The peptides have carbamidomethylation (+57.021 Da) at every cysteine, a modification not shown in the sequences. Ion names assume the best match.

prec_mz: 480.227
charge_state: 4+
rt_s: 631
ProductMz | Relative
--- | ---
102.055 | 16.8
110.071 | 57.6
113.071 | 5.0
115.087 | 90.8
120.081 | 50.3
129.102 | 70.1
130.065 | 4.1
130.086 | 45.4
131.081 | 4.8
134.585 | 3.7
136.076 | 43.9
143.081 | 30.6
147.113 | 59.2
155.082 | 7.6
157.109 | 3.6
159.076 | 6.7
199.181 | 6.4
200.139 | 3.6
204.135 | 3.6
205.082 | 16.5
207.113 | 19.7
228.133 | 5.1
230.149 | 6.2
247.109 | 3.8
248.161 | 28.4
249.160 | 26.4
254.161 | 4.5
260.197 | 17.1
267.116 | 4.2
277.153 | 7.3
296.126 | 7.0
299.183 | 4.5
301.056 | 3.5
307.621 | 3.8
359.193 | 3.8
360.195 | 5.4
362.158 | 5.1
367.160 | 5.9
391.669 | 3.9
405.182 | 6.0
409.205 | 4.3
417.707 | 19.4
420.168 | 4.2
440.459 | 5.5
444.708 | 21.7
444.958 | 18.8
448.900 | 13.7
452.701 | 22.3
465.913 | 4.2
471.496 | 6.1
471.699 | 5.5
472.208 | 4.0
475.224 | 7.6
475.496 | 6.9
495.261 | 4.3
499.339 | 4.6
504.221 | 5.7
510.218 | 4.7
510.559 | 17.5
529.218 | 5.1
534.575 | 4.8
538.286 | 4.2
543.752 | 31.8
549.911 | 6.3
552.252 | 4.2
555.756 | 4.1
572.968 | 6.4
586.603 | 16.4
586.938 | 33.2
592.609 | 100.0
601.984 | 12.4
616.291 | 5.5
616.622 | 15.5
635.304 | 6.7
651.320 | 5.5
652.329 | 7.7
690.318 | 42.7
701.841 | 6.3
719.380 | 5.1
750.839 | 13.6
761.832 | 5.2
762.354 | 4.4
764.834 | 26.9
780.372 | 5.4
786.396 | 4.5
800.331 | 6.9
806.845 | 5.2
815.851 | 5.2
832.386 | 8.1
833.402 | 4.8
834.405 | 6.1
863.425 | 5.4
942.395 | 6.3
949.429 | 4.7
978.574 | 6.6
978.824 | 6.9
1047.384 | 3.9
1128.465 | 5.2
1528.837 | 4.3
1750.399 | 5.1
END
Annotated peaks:
* 147.113 = y1 +K
* 248.161 = y2 +T
* 719.380 = y5 +RWE
* 360.195 = y5^2+
* 834.405 = y6 +D
* 417.707 = y6^2+
* 949.429 = y7 +D
* 475.224 = y7^2+
* 543.752 = y8^2+ +H
* 761.832 = y12^2+
* 592.609 = y14^3+ +PR
* 444.708 = y14^4+
* 616.291 = y15^3+ +A
* 143.081 = b2 +AA
* 359.193 = b7^2+
* 832.386 = b8 +D
* 129.102 = y1-H2O
* 130.086 = y1-NH3
* 230.149 = y2-H2O
* 762.354 = b13-H2O^2+
* 115.087 = a2
* 254.161 = int PR
* 690.318 = int PRAYSD
* 102.055 = immonium E
* 110.071 = immonium H
* 136.076 = immonium Y
* 444.958 = y14^4+ 13C
Peptide call: AAPRAYSDHDDRWETK (99%)
Bonds covered: 10 of 15 | From protein: Coiled-coil domain-containing protein 9 (CCDC9, Q9Y3X0) | Location: 356-371 | Precursor neutral mass: 1916.879 Da

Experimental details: Derived from Homo sapiens. Experimental condition: method: Q Exactive, LC-MS/MS. Protease for the digest: trypsin. The method of fragmentation was HCD.